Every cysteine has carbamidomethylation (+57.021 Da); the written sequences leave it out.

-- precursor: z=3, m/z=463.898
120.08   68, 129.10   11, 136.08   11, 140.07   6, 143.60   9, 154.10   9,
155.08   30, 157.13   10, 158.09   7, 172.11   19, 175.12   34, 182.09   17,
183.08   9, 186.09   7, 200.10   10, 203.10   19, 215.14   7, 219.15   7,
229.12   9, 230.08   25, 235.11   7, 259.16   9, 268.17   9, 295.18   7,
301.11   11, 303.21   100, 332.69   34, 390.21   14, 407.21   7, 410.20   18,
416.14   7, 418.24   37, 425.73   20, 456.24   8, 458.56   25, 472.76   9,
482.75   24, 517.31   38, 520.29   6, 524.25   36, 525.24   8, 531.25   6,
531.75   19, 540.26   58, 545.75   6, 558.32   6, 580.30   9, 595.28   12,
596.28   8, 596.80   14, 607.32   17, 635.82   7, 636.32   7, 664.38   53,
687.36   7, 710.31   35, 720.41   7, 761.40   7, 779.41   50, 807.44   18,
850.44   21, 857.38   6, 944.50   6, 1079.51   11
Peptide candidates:
1. TENTHSLSLTMR - probable
Modifications: none
Formula: C56H96N18O21S
Calculated mass: 1388.6718 Da
Intensity explained: 13%
Bonds covered: 8 of 11
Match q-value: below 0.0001
From protein: Vitellogenin domain-containing protein (pum2, A0A8C4GTF6)
Protein positions: 1678-1689
Taxon: Dicentrarchus labrax
Neutral mass: 1388.672 Da
Peak annotations: 158.09 y1-NH3, 175.12 y1, 203.10 a2, 407.21 y3, 472.76 y8²⁺, 520.29 y4, 580.30 y10²⁺, 607.32 y5, 635.82 y11-H2O²⁺, 636.32 y11-NH3²⁺, 720.41 y6, 807.44 y7, 944.50 y8
Apparently also in the isolation window: QAIDNADFVDKR (3+), giving 200.10 b2, 303.21 y2, 418.24 y3, 517.31 y4, 664.38 y5, 779.41 y6, 850.44 y7, 1079.51 y9

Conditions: The sample was obtained from Dicentrarchus labrax. The sample was digested using trypsin. The experiment used Orbitrap Exploris 480 as its mass spectrometer.